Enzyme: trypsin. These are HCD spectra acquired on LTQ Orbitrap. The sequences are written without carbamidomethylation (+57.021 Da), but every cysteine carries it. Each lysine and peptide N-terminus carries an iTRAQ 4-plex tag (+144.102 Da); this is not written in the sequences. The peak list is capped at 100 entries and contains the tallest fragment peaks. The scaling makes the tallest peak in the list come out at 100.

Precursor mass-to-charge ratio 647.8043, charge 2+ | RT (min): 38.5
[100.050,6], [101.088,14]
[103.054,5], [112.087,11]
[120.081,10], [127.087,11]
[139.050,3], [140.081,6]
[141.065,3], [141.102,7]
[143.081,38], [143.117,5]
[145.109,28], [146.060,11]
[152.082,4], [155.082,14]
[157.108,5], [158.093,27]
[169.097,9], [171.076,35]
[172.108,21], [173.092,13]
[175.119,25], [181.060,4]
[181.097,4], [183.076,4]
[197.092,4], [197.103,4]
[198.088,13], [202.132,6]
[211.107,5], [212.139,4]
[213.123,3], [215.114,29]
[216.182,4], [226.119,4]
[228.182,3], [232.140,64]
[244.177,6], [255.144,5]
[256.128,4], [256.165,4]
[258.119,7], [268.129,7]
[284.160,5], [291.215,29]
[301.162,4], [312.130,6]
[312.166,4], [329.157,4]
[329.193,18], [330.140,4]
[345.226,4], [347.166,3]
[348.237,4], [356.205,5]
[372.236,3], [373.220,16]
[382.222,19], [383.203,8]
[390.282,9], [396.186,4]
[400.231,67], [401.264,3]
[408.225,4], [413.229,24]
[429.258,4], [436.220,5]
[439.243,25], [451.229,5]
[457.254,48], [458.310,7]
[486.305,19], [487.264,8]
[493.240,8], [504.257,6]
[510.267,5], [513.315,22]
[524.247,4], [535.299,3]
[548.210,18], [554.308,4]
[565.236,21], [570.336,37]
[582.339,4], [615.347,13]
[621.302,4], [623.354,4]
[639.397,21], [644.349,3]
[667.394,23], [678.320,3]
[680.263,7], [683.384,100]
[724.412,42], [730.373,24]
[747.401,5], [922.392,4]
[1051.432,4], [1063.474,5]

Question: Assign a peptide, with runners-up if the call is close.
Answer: VELQCECGR
Match confidence: 0.95
Alternative assignments: none close

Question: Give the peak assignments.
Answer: 175.12 (y1), 232.14 (y2), 922.39 (y7), 1051.43 (y8), 244.18 (b1), 373.22 (b2), 486.31 (b3), 1063.47 (b7), 157.11 (y1-H2O), 158.09 (y1-NH3), 215.11 (y2-NH3), 216.18 (a1), 345.23 (a2), 458.31 (a3), 112.09 (R-NH3 immonium), 145.11 (intact tag)

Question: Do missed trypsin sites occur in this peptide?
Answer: Count: 0.

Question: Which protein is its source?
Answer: Transcriptional repressor NF-X1 (NFX1, Q12986), residues 886 to 894.